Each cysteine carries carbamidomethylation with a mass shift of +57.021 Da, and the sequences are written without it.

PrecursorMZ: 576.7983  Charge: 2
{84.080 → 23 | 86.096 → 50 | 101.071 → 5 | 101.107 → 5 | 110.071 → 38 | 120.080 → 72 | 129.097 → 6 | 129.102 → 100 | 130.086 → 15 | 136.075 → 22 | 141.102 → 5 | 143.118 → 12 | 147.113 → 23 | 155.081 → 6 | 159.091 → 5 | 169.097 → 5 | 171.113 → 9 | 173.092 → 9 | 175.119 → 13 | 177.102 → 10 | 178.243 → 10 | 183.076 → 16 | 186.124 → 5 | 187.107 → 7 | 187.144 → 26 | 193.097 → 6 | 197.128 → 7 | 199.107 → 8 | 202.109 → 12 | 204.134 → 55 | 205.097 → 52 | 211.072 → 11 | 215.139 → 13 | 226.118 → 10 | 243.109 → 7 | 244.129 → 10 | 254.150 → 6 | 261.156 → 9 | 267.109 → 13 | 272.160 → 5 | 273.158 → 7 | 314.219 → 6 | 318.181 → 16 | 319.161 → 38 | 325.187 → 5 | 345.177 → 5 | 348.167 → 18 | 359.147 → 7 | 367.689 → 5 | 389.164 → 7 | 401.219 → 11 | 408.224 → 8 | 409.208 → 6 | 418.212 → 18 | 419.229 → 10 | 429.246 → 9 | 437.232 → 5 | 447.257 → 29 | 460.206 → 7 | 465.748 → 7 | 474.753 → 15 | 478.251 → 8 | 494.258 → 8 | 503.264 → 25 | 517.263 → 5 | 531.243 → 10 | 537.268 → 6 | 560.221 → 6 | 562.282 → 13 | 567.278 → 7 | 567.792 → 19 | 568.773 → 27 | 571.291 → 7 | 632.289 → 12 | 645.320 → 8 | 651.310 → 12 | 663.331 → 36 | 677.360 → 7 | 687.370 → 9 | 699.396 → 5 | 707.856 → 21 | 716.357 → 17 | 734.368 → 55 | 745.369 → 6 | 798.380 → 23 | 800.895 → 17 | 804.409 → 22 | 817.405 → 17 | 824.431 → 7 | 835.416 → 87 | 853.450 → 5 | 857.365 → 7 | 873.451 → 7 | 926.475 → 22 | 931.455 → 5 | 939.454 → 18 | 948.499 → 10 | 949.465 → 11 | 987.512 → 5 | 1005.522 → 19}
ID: FGLTATDKN[Deamidated]GK (confidence 99%)
Modified residues: deamidation on N9 | Formula: C50H81N13O18 | Calculated monoisotopic mass: 1151.5823 Da | Explained intensity: 66% | Bond coverage: 10 of 10
Peak identities: imm. K-NH3 (84.080); imm. L/I (86.096); imm. K (101.107); imm. F (120.080); y1-H2O (129.102); y1-NH3 (130.086); internal GL-CO (143.118); y1 (147.113); internal TA-H2O (155.081); internal GL (171.113); internal TA (173.092); a2 (177.102); y2-H2O (186.124); y2-NH3 (187.107); internal LT-CO (187.144); internal LT-H2O (197.128); y2 (204.134); b2 (205.097); internal LT (215.139); internal DK (244.129); internal GLT-H2O (254.150); internal GLT (272.160); b3 (318.181); y3 (319.161); internal TDK (345.177); y7^2+ (367.689); internal TATD (389.164); b4-H2O (401.219); b8-NH3^2+ (409.208); y8^2+ (418.212); b4 (419.229); y4-H2O (429.246); y4 (447.257); internal TDKN[Deamidated] (460.206); y9-H2O^2+ (465.748); y9^2+ (474.753); y10-H2O^2+ (494.258); y10^2+ (503.264); y5 (562.282); precursor-H2O^2+ (567.792); y6-H2O (645.320); y6 (663.331); y7-H2O (716.357); y7 (734.368); b8-NH3 (817.405); y8 (835.416); b9-H2O (931.455); y9 (948.499); b9 (949.465); y10-H2O (987.512); y10 (1005.522)

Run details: The biological material was derived from Prevotella intermedia ATCC 25611 = DSM 20706. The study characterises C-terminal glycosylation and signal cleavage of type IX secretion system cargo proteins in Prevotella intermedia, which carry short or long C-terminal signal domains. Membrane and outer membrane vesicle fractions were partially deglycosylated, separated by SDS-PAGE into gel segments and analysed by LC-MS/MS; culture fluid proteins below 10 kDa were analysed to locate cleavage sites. Recorded for this sample: strain: ATCC 25611; medium: brain-heart infusion and tryptic soy broth with hemin, vitamin K and cysteine; time: 24 h growth. The digestion used trypsin. Measurements were performed with Orbitrap Fusion Lumos as the instrument.